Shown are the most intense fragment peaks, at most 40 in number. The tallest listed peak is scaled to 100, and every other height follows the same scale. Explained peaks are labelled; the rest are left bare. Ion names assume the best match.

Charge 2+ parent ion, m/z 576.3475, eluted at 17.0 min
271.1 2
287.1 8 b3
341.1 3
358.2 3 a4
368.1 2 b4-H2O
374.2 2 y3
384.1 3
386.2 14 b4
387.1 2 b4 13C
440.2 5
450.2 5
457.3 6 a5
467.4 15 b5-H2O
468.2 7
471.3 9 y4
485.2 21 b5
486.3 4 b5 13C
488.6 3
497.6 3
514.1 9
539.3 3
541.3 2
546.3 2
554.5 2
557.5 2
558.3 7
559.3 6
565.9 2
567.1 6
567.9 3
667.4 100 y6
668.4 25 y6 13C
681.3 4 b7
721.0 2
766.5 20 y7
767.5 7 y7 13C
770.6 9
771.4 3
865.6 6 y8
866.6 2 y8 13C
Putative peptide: TGQVVPVPARK
Confidence in the match: high
Mods: none; Elemental formula: C51H90N16O14; Precursor error: -1.6 ppm; Share of listed intensity explained: 74%; Bonds covered: 5 of 10; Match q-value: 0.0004; Neutral mass: 1150.680 Da; Order not fixed by the main ion series: T1-Q3, P6-V7, A9-K11

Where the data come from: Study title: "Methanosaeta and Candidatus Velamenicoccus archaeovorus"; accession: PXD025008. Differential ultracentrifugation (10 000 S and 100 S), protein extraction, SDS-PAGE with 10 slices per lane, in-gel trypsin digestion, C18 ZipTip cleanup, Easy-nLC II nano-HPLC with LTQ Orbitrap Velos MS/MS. The sample: run type: fraction series; organism: Methanosaeta and Candidatus Velamenicoccus archaeovorus (enrichment culture); material: cells; medium: methanogenic medium with limonene as carbon source; fraction: gel slice 10. The proteins were cleaved with trypsin. Fragmentation by CID; spectra measured on LTQ Orbitrap Velos. Expect fragment mass errors of up to 0.5 m/z.